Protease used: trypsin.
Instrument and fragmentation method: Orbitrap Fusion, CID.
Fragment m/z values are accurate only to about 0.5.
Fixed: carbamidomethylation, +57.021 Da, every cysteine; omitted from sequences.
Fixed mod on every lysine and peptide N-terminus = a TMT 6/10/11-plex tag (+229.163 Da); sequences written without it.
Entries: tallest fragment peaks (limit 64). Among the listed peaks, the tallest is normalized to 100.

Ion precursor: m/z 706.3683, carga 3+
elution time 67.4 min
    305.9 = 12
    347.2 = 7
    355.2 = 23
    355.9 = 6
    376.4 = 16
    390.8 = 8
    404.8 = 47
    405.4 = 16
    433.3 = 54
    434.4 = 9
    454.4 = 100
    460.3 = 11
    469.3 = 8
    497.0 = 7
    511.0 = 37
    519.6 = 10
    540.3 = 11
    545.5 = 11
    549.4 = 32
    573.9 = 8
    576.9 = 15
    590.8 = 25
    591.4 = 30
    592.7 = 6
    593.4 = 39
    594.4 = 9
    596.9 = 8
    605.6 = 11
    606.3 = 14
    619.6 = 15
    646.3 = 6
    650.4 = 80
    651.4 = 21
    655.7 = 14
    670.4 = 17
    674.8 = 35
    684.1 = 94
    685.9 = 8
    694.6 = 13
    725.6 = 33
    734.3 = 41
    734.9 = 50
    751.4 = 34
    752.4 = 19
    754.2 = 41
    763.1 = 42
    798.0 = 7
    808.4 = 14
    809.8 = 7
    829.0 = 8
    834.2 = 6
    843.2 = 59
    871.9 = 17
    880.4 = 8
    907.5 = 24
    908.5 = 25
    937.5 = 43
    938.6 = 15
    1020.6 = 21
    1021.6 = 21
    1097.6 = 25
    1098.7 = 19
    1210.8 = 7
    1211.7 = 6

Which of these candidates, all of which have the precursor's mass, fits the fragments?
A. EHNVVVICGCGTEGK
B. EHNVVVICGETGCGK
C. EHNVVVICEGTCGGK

B, sequence EHNVVVICGETGCGK. Match counts for b and y ions: 23 for A, 29 for B and 26 for C.

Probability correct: 0.99
Peak labels:
b6^2+	454.4
b10^2+	684.1
y4	650.4
b13^2+	843.2
y2	433.3
b5^2+	404.8
y7	937.5
b12^2+	763.1
b11^2+	734.3
b12-H2O^2+ or y12^2+	754.2
y3	593.4
b7^2+	511.0
b10-H2O^2+	674.8
y5	751.4
b11-H2O^2+	725.6
y8^2+	549.4
y8	1097.6
b8^2+	590.8
b6	907.5
b4^2+	355.2
b7	1020.6
y4 isotope	651.4
y5 isotope	752.4
y8 isotope	1098.7
y1 or y5^2+	376.4
y7 isotope	938.6
b9^2+	619.6
y10^2+	655.7
b5	808.4
y9^2+	606.3
b3^2+	305.9
y7-H2O^2+	460.3
y8-H2O^2+	540.3
y2 isotope	434.4
y3 isotope	594.4
y9-H2O^2+	596.9
y6	880.4
y7^2+	469.3
y9	1210.8
y9 isotope	1211.7
y10-H2O^2+	646.3